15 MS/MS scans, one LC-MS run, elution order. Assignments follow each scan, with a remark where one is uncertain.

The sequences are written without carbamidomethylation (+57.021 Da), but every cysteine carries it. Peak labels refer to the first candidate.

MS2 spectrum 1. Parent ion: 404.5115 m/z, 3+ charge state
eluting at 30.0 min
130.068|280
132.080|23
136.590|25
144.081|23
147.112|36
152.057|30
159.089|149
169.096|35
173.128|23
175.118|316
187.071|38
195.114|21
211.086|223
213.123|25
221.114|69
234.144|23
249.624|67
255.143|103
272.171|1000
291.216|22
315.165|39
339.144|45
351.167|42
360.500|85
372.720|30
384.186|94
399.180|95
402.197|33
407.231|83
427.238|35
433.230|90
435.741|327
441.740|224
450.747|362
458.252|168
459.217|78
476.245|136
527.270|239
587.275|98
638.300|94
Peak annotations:
mz,ion
175.118,y1 +R
272.171,y2 +P
136.590,y2++
458.252,y3 +W
315.165,b3 +KGE
402.197,b4 +S
459.217,b5 +G
587.275,b6 +Q
255.143,y2-NH3
221.114,y3-NH3++
527.270,y4-H3PO4
169.096,b2-NH3
384.186,b4-H2O
187.071,internal GE
159.089,imm(W)
First choice: KGESGQS(ph)WPR
Probability correct: 0.99
Theoretical neutral mass: 1210.5132 Da
Precursor mass error: -0.4 ppm
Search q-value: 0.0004
Protein: Prostaglandin E synthase 3 (PTGES3, Q15185)
Observed mass: 1210.513 Da

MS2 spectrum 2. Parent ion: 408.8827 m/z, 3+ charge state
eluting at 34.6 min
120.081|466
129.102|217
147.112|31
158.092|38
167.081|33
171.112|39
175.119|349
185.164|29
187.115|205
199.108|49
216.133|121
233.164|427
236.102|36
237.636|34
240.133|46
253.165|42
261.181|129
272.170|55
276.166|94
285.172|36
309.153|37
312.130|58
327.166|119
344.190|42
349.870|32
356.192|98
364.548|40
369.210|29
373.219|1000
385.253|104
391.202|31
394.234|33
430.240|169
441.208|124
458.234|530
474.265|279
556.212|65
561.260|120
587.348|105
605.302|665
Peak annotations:
mz,ion
175.119,y1 +R
276.166,y2 +T
373.219,y3 +P
187.115,y3++
474.265,y4 +T
237.636,y4++
587.348,y5 +L
344.190,b3 +QKS
158.092,y1-NH3
356.192,y3-NH3
285.172,y5-H2O++
240.133,b2-NH3
120.081,b2-H2O++
327.166,b3-NH3
171.112,internal TP-CO
199.108,internal TP
216.133,internal KS
First choice: QKSLT(ph)LTPTR
Probability correct: 0.99
Theoretical neutral mass: 1223.6275 Da
Precursor mass error: -1.0 ppm
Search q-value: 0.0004
Protein: Girdin (CCDC88A, Q3V6T2)
Observed mass: 1223.626 Da

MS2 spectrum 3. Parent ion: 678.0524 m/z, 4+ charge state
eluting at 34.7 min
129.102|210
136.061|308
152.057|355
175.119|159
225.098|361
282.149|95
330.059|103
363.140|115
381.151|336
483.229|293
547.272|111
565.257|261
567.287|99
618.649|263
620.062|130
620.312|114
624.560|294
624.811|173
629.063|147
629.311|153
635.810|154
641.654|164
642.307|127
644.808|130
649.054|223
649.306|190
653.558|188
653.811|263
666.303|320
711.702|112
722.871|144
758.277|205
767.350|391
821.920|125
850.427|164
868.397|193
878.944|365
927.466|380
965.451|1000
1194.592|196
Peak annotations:
mz,ion
175.119,y1 +R
565.257,y5
666.303,y6 +T
767.350,y7 +T
868.397,y8 +T
965.451,y9 +P
483.229,y9++
547.272,y10++ +K
1194.592,y11 +T
722.871,y13++ +HL
821.920,y15++ +PT
850.427,y16++ +G
567.287,y16+++
878.944,y17++ +G
927.466,y18++ +P
618.649,y18+++
225.098,b2 +HS
381.151,b4-H3PO4
653.558,precursor-H3PO4++++
653.811,precursor-H3PO4++++ isotope
First choice: HSSS(ph)PLS(ph)PGGPTHLTKPTTTSSSER
Probability correct: 0.75
Alternatives: HSS(ph)SPLS(ph)PGGPTHLTKPTTTSSSER (0.20)
Protein: Nuclear receptor corepressor 2 (NCOR2, Q9Y618)
Observed mass: 2708.180 Da

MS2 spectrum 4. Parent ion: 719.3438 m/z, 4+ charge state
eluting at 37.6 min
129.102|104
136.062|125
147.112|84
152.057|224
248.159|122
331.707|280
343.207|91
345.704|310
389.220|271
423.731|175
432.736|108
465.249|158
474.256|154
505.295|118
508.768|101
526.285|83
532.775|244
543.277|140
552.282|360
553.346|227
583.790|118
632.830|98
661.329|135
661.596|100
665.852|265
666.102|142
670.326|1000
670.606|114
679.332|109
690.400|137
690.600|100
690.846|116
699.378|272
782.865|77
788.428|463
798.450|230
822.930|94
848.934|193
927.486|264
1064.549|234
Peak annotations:
mz,ion
147.112,y1 +K
248.159,y2 +T
505.295,y5 +TGV
699.378,y7 +GH
798.450,y8 +V
927.486,y9 +E
1064.549,y10 +H
532.775,y10++
632.830,y12++ +SI
788.428,y15++ +PTI
343.207,b3 +SVR
553.346,b5 +PI
690.400,b6 +H
345.704,b6++
389.220,b7++ +S
129.102,y1-H2O
822.930,y16-H3PO4++
423.731,b8-H3PO4++
474.256,b9-H3PO4++
First choice: SVRPIHSS(ph)TSS(ph)PTISIHEVGHTGVTK
Probability correct: 0.45
Alternatives: SVRPIHSST(ph)SS(ph)PTISIHEVGHTGVTK (0.30); SVRPIHSSTS(ph)S(ph)PTISIHEVGHTGVTK (0.10); SVRPIHS(ph)STSS(ph)PTISIHEVGHTGVTK (0.05)
Protein: Phosphorylase b kinase regulatory subunit alpha, liver isoform (PHKA2, P46019)
Observed mass: 2873.346 Da

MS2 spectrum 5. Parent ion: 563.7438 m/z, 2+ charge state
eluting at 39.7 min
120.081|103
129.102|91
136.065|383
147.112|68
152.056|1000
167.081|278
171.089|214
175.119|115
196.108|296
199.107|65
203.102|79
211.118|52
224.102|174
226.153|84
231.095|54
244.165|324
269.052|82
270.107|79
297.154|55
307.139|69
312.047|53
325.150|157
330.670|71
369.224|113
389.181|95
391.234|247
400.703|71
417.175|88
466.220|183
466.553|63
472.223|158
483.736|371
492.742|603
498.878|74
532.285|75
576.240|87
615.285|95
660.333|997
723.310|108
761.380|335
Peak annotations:
mz,ion
147.112,y1 +K
244.165,y2 +P
391.234,y3 +F
660.333,y6 +PGD
330.670,y6++
761.380,y7 +T
269.052,b2 +TS(ph)
129.102,y1-H2O
226.153,y2-H2O
270.107,internal PGD
417.175,internal PGDF
120.081,imm(F)
First choice: TS(ph)PTPGDFPK
Probability correct: 0.80
Alternatives: T(ph)SPTPGDFPK (0.15)
Protein: TBC1 domain family member 2B (TBC1D2B, Q9UPU7)
Observed mass: 1125.473 Da

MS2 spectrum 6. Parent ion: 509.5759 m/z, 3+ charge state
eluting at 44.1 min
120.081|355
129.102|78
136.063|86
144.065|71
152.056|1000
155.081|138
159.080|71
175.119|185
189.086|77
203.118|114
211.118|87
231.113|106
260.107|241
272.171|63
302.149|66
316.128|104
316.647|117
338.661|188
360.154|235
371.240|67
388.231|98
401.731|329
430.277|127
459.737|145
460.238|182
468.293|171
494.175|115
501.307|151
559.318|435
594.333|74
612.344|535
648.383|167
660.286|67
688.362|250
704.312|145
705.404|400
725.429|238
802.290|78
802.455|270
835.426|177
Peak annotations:
mz,ion
175.119,y1 +R
371.240,y3 +PV
468.293,y4 +P
612.344,y6 +GS
725.429,y7 +I
802.290,b6
594.333,y6-H2O
494.175,b4-H3PO4
704.312,b6-H3PO4
First choice: RS(ph)TS(ph)PIIGSPPVR
Probability correct: 0.55
Alternatives: RST(ph)S(ph)PIIGSPPVR (0.35); RS(ph)T(ph)SPIIGSPPVR (0.05)
Protein: Protein PAT1 homolog 1 (PATL1, Q86TB9)
Observed mass: 1525.706 Da

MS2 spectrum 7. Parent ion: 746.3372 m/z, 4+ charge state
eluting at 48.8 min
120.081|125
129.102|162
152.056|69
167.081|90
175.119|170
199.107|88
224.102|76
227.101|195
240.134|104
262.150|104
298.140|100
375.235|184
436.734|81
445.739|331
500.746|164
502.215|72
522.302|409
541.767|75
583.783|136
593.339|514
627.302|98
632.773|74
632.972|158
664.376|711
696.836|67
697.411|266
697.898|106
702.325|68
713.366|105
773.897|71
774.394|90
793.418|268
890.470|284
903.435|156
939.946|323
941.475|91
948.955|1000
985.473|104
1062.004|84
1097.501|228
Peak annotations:
mz,ion
175.119,y1 +R
262.150,y2 +S
375.235,y3 +L
522.302,y4 +F
593.339,y5 +A
664.376,y6 +A
793.418,y7 +E
890.470,y8 +P
445.739,y8++
773.897,b14++
436.734,y8-H2O++
240.134,b2-H2O
199.107,internal PE-CO
227.101,internal PE
298.140,internal PEA
120.081,imm(F)
774.394,b14++ isotope
First choice: KEKPELSEPSHLNGPS(ph)S(ph)DPEAAFLSR
Probability correct: 0.65
Alternatives: KEKPELSEPS(ph)HLNGPS(ph)SDPEAAFLSR (0.10); KEKPELSEPS(ph)HLNGPSS(ph)DPEAAFLSR (0.05)
Observed mass: 2981.320 Da

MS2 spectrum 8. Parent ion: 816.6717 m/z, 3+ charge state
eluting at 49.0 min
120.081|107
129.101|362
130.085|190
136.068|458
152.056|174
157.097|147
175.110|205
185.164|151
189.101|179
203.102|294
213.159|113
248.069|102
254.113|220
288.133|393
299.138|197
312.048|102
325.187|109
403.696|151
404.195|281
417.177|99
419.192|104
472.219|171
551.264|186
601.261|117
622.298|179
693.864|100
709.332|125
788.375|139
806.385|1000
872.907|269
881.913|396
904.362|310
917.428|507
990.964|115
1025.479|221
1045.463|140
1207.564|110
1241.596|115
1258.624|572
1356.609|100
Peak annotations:
mz,ion
904.362,y8
1356.609,y12
203.102,b2 +TT
129.101,y1-H2O
130.085,y1-NH3
404.195,y4-H3PO4
551.264,y5-H3PO4
622.298,y6-H3PO4
709.332,y7-H3PO4
806.385,y8-H3PO4
403.696,y8-H3PO4++
1258.624,y12-H3PO4
693.864,y13-H3PO4++
881.913,y16-H3PO4++
917.428,y17-H3PO4++
990.964,y18-H3PO4++
419.192,b4-H3PO4
175.110,a2
248.069,internal SC
325.187,internal PVQ
120.081,imm(F)
First choice: TTS(ph)FAESCKPVQQPSAFGS(ph)MK
Probability correct: 0.90
Theoretical neutral mass: 2446.9940 Da
Precursor mass error: -0.3 ppm
Protein: Glycogen synthase kinase-3 beta (GSK3B, P49841)
Observed mass: 2446.993 Da

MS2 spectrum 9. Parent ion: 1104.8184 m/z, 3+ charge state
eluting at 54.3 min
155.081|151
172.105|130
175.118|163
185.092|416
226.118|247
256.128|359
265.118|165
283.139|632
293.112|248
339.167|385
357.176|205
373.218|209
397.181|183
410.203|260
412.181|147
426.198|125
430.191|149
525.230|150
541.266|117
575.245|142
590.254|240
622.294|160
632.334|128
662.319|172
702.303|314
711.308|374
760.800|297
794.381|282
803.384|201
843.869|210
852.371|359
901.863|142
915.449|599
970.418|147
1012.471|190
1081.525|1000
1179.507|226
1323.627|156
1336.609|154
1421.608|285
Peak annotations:
mz,ion
175.118,y1 +R
632.334,y5
915.449,y8 +PGE
1179.507,y10 +PS(ph)
590.254,y10++
185.092,b2 +(ac)-AA
256.128,b3 +A
357.176,b4 +T
1081.525,y10-H3PO4
541.266,y10-H3PO4++
1336.609,y30-H3PO4++
339.167,b4-H2O
410.203,b5-H2O
525.230,b6-H2O
155.081,internal PG
226.118,internal PQ
283.139,internal QPG
397.181,internal GNPQ
412.181,internal PGEQ
First choice: (ac)-AAATADPGAGNPQPGDSSGGGAGGGLPS(ph)PGEQELSR
Probability correct: 0.60
Observed mass: 3311.433 Da

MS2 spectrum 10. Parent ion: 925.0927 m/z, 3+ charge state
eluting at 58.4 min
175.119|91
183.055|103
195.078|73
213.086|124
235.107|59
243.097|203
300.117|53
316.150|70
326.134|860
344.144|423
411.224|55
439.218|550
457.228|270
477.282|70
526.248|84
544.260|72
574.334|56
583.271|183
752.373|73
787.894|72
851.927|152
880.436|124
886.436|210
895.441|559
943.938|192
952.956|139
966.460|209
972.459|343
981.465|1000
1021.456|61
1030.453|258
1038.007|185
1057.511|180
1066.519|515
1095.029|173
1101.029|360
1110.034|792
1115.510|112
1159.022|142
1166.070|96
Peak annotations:
mz,ion
175.119,y1 +R
1115.510,y24++
1159.022,y25++ +S
243.097,b2 +(ac)-AE
344.144,b3 +T
457.228,b4 +L
544.260,b5 +S
752.373,y16-H3PO4++
787.894,y17-H3PO4++
851.927,y19-H3PO4++
895.441,y20-H3PO4++
952.956,y21-H3PO4++
981.465,y22-H3PO4++
1021.456,y22-H2O++
1038.007,y23-H3PO4++
1066.519,y24-H3PO4++
1110.034,y25-H3PO4++
326.134,b3-H2O
439.218,b4-H2O
526.248,b5-H2O
583.271,b6-H2O
316.150,a3
First choice: (ac)-AETLSGLGDSGAAGAAALSSAS(ph)SETGTRR
Probability correct: 0.20
Alternatives: (ac)-AETLSGLGDSGAAGAAALSSASS(ph)ETGTRR (0.20); (ac)-AETLSGLGDSGAAGAAALSS(ph)ASSETGTRR (0.15); (ac)-AETLSGLGDSGAAGAAALS(ph)SASSETGTRR (0.15)
Observed mass: 2772.256 Da

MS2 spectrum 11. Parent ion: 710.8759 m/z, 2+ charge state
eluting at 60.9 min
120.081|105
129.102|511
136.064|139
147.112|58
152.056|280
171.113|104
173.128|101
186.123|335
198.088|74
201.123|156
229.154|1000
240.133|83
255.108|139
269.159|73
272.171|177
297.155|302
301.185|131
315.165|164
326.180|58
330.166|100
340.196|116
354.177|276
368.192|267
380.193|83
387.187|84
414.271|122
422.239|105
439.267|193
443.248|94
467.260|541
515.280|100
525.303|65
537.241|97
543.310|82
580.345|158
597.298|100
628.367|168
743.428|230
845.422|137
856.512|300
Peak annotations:
mz,ion
229.154,y2 +PL
414.271,y4 +GK
543.310,y5 +E
743.428,y7 +SL
856.512,y8 +I
171.113,b2 +LG
525.303,y5-H2O
297.155,b4-H3PO4
368.192,b5-H3PO4
467.260,b6-H3PO4
580.345,b7-H3PO4
173.128,internal IS-CO
186.123,internal GK
201.123,internal IS
315.165,internal EGK
330.166,internal SLE
387.187,internal SLEG
443.248,internal ISLE
First choice: LGGS(ph)AVISLEGKPL
Probability correct: 0.99
Theoretical neutral mass: 1419.7374 Da
Precursor mass error: -0.1 ppm
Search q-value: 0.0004
Protein: Cofilin-1 (CFL1, P23528)
Observed mass: 1419.737 Da

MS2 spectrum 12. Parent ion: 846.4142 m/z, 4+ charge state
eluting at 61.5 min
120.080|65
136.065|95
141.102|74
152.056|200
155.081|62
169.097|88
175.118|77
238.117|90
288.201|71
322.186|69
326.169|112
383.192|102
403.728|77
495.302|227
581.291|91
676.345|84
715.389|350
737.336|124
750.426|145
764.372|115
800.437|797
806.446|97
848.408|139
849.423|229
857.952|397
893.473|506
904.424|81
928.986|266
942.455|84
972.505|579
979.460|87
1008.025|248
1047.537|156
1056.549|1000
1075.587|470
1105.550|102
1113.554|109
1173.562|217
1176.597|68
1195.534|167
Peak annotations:
mz,ion
175.118,y1 +R
288.201,y2 +L
904.424,y8
764.372,y13++
849.423,y15++ +GL
942.455,y17++ +AD
848.408,b8
1173.562,b11 +PLD
806.446,y8-H3PO4
403.728,y8-H3PO4++
893.473,y9-H3PO4
1176.597,y11-H3PO4
715.389,y13-H3PO4++
800.437,y15-H3PO4++
857.952,y16-H3PO4++
928.986,y18-H3PO4++
972.505,y19-H3PO4++
1008.025,y20-H3PO4++
1056.549,y21-H3PO4++
120.080,b2-NH3++
495.302,b5-H3PO4
750.426,b8-H3PO4
1075.587,b11-H3PO4
141.102,internal AP-CO
155.081,internal GP
169.097,internal AP
326.169,internal PLD
383.192,internal GPLD
581.291,internal PTGPLD
First choice: RVVS(ph)APTGPLDPASAADGLPRPWSPPPTGS(ph)LR
Probability correct: 0.60
Alternatives: RVVS(ph)APTGPLDPASAADGLPRPWSPPPT(ph)GSLR (0.20)
Protein: Semaphorin-6B (SEMA6B, Q9H3T3)
Observed mass: 3381.628 Da

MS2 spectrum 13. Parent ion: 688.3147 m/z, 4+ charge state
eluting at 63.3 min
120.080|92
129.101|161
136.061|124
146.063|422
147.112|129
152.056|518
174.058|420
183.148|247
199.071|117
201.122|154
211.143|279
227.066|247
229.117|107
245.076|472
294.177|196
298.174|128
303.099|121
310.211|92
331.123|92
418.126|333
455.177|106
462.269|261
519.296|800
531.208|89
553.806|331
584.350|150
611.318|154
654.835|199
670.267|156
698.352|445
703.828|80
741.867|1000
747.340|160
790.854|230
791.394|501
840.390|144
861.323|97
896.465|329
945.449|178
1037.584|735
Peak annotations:
mz,ion
147.112,y1 +K
294.177,y2 +F
462.269,y4 +PA
1037.584,y9
519.296,y9++
703.828,y12++ +SDS(ph)
747.340,y13++ +S
790.854,y14++ +S
840.390,y15++ +V
945.449,y17++ +PL
174.058,b1 +(ac)-M
303.099,b2 +E
418.126,b3 +D
531.208,b4 +L
861.323,b7 +DQS
129.101,y1-H2O
553.806,y10-H3PO4++
611.318,y11-H3PO4++
654.835,y12-H3PO4++
698.352,y13-H3PO4++
741.867,y14-H3PO4++
791.394,y15-H3PO4++
896.465,y17-H3PO4++
146.063,a1
183.148,internal PL-CO
201.122,internal DL-CO
211.143,internal PL
227.066,internal ED-H2O
229.117,internal DL
245.076,internal ED
298.174,internal SPL
310.211,internal PLV
331.123,internal DQS
120.080,imm(F)
First choice: (ac)-MEDLDQSPLVSSSDS(ph)PPRPQPAFK
Probability correct: 0.99
Theoretical neutral mass: 2749.2306 Da
Precursor mass error: -0.3 ppm
Protein: Reticulon-4 (RTN4, Q9NQC3)
Observed mass: 2749.230 Da

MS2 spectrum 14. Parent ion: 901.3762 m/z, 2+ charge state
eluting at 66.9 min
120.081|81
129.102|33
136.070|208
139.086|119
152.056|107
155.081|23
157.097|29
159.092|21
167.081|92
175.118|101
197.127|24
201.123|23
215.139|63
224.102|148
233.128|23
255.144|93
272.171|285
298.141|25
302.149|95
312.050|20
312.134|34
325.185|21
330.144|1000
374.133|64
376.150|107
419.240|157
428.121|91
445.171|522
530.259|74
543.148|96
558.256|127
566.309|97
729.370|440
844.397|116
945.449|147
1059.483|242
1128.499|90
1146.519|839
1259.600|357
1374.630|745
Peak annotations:
mz,ion
175.118,y1 +R
272.171,y2 +P
419.240,y3 +F
566.309,y4 +F
729.370,y5 +Y
844.397,y6 +D
945.449,y7 +T
1059.483,y8 +N
1146.519,y9 +S
1259.600,y10 +I
1374.630,y11 +D
428.121,b3 +S(ph)PY
543.148,b4 +D
255.144,y2-NH3
1128.499,y9-H2O
167.081,b2-H3PO4
330.144,b3-H3PO4
445.171,b4-H3PO4
558.256,b5-H3PO4
201.123,internal IS
376.150,internal PYD
120.081,imm(F)
First choice: S(ph)PYDISNTDYFFPR
Probability correct: 0.99
Theoretical neutral mass: 1800.7396 Da
Precursor mass error: -1.0 ppm
Protein: Interleukin-6 receptor subunit alpha (IL6R, P08887)
Observed mass: 1800.738 Da

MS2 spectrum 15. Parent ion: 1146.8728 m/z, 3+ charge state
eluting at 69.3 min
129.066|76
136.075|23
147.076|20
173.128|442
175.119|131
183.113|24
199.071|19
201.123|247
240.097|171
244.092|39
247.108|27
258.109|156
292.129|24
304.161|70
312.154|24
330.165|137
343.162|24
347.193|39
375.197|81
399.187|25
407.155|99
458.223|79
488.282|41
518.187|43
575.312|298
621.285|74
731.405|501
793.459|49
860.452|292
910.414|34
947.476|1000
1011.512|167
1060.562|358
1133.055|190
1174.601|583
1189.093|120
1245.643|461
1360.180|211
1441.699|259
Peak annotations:
mz,ion
175.119,y1 +R
304.161,y2 +E
375.197,y3 +A
488.282,y4 +L
575.312,y5 +S
731.405,y7 +GV
860.452,y8 +E
947.476,y9 +S
1060.562,y10 +L
1174.601,y11 +N
1245.643,y12 +A
201.123,b2 +SL
330.165,b3 +E
458.223,b4 +Q
621.285,b5 +Y
1011.512,y20-H3PO4++
1133.055,y23-H3PO4++
183.113,b2-H2O
312.154,b3-H2O
173.128,a2
129.066,internal GA
240.097,internal EQ-H2O
244.092,internal DQ
258.109,internal EQ
292.129,internal QY
343.162,internal DQV
407.155,internal QYD
136.075,imm(Y)
First choice: SLEQYDQVLDGAHGAS(ph)LTDLANLSEGVSLAER
Probability correct: 0.55
Alternatives: SLEQYDQVLDGAHGASLT(ph)DLANLSEGVSLAER (0.40)
Protein: Epidermal growth factor receptor substrate 15-like 1 (EPS15L1, Q9UBC2)
Observed mass: 3437.597 Da

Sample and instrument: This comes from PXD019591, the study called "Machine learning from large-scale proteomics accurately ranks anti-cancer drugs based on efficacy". The sample comes from Homo sapiens. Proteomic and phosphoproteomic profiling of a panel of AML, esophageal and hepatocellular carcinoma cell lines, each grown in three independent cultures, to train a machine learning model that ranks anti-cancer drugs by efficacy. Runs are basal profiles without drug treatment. The peptides come from proteins digested with trypsin. Measured on Q Exactive Plus.